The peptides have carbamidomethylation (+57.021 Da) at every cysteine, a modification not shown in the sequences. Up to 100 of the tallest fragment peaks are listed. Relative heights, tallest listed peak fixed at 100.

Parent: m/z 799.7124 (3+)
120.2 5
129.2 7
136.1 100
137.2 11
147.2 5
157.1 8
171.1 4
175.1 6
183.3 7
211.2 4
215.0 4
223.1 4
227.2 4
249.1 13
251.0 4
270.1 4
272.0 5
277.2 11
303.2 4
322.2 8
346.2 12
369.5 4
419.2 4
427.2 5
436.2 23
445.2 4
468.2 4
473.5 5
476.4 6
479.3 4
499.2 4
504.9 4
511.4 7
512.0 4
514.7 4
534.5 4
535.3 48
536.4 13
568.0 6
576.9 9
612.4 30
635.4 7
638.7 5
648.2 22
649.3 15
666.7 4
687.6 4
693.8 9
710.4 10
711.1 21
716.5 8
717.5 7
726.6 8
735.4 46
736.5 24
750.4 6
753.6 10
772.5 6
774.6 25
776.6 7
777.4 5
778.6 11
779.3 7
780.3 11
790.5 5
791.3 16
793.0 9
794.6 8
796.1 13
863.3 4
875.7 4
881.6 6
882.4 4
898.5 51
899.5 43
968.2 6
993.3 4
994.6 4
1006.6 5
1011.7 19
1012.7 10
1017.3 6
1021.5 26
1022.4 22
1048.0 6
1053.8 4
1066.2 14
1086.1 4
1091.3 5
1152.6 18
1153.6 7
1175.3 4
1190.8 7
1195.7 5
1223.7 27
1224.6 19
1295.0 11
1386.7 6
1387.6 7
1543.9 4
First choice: [Carbamyl]-DIGRYEEDMAYLYSLVNFR
Confidence: 0.40
Also possible: none close
Observed mass: 2396.115 Da
Peak assignments: 175.1 y1 +R; 322.2 y2 +F; 436.2 y3 +N; 535.3 y4 +V; 735.4 y6 +SL; 898.5 y7 +Y; 1011.7 y8 +L; 777.4 b6; 1021.5 b8 +ED; 511.4 b8++; 1152.6 b9 +M; 576.9 b9++; 1223.7 b10 +A; 612.4 b10++; 1386.7 b11 +Y; 693.8 b11++; 750.4 b12++ +L; 157.1 y1-H2O; 419.2 y3-NH3; 994.6 y8-NH3; 648.2 b5 or y5; 120.2 imm. F; 136.1 imm. Y; 536.4 y4 M+1; 736.5 y6 M+1; 1012.7 y8 M+1; 1153.6 b9 M+1; 1224.6 b10 M+1

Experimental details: Biological source: Methylorubrum extorquens PA1. The sample: strain: PA1; material: bacterial cells. The sample was digested using trypsin. Acquisition: HCD on Orbitrap Fusion. Fragment masses are of low resolution, good to about 0.5 m/z.